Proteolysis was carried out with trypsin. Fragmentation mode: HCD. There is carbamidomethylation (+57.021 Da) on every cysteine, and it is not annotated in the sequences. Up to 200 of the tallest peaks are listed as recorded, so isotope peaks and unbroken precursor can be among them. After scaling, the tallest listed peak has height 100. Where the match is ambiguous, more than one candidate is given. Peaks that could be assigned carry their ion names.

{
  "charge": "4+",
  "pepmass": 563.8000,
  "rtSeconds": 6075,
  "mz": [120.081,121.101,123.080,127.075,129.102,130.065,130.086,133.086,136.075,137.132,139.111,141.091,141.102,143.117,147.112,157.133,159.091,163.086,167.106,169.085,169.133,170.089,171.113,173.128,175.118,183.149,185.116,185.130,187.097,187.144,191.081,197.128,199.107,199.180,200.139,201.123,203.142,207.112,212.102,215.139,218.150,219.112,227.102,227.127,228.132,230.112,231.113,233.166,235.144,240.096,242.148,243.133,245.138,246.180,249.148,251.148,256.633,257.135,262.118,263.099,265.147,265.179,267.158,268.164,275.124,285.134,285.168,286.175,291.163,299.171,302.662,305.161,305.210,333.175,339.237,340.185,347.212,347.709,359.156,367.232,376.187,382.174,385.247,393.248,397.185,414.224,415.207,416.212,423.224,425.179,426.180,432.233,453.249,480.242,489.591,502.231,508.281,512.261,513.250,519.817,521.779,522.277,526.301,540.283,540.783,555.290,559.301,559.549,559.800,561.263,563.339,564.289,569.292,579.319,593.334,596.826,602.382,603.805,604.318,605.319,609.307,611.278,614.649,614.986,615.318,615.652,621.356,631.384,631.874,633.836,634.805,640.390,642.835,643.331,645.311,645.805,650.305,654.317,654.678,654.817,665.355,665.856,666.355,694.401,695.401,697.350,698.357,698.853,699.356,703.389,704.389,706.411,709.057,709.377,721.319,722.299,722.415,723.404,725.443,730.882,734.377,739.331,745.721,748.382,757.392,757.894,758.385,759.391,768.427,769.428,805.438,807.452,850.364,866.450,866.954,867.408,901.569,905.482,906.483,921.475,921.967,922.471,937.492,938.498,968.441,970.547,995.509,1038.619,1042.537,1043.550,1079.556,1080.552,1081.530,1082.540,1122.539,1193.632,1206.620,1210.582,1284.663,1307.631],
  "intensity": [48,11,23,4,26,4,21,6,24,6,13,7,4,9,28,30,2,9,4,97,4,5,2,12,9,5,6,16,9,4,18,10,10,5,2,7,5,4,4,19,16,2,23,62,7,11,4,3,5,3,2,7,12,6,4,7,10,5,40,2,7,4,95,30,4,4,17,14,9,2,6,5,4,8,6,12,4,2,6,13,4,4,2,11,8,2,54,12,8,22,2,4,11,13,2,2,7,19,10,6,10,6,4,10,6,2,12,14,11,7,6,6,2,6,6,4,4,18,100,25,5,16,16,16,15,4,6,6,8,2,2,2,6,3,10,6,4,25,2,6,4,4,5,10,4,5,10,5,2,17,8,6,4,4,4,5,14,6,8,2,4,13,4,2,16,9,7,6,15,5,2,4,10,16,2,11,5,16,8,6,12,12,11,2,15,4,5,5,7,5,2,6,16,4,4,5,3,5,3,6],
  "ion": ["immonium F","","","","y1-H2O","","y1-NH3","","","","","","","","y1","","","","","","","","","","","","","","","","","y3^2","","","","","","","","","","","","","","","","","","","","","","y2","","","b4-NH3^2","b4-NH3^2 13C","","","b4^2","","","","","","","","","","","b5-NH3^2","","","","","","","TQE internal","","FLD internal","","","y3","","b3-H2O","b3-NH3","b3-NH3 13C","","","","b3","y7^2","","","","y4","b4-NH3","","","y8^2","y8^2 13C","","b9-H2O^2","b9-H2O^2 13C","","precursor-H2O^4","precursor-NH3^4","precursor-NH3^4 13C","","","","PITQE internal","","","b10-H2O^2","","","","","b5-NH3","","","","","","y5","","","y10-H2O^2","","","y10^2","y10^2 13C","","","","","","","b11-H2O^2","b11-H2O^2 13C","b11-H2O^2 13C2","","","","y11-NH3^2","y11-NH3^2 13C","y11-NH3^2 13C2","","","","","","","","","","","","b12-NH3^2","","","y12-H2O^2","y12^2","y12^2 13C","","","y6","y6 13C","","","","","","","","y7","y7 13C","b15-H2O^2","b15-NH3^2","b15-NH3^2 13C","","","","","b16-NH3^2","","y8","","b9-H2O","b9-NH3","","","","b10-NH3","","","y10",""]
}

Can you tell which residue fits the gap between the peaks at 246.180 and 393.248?
They sit 147.068 apart, and that matches phenylalanine (F) (residue mass 147.068).

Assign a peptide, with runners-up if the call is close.
  QFRPPITQEIHHFLDFVK (confidence 0.99)